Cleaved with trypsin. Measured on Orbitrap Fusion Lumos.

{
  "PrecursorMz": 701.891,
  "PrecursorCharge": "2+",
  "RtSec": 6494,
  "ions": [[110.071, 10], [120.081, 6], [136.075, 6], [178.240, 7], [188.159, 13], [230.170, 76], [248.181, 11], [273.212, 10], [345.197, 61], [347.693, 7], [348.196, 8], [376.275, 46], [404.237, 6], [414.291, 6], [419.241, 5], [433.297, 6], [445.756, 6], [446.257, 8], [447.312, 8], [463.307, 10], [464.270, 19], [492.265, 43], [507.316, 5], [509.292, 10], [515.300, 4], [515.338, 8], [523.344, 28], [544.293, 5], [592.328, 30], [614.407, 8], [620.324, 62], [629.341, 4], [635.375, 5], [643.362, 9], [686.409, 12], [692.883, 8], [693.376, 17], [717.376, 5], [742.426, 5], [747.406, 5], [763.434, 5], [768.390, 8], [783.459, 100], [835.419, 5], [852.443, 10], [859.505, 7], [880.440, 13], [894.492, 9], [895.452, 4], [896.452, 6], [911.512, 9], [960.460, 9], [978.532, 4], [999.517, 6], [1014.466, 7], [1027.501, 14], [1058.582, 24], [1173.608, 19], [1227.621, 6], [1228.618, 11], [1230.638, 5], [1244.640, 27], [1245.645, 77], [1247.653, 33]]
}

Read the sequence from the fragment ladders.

Charge 2+ and m/z 701.891 put the neutral mass of the precursor at 1401.767 Da.

The y series goes from the C-terminus, and its starting value is water plus a proton (19.018):
y1 376.275: +357.257 = K(+229.16)
y2 523.344: +147.069 = F
y3 686.409: +163.065 = Y
y4 783.459: +97.050 = P
y5 911.512: +128.053 = Q
y6 1058.582: +147.070 = F
The whole peptide (MH+) lies 344.19 above the last y ion, matching D with the terminal +229.16

With a proton (1.007) as the starting point, the b ladder from the N-terminus reads:
b1 345.197: +344.190 = D with the terminal +229.16
b2 492.265: +147.068 = F
b3 620.324: +128.059 = Q
b4 717.376: +97.052 = P
b5 880.440: +163.064 = Y
b6 1027.501: +147.061 = F
End of the b ladder to MH+ - H2O: 357.26 = K(+229.16)

Peptide match (tmt)-DFQPYFK(tmt); calc. mass 1401.770 Da.

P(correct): 99%
Peaks accounted for:
* 120.081 = imm. F
* 136.075 = imm. Y
* 230.170 = tag ion
* 345.197 = b1
* 376.275 = y1
* 464.270 = a2
* 492.265 = b2
* 523.344 = y2
* 592.328 = a3
* 620.324 = b3
* 686.409 = y3
* 692.883 = parent-H2O++
* 693.376 = parent-NH3++
* 717.376 = b4
* 783.459 = y4
* 852.443 = a5
* 880.440 = b5
* 894.492 = y5-NH3
* 911.512 = y5
* 999.517 = a6
* 1027.501 = b6
* 1058.582 = y6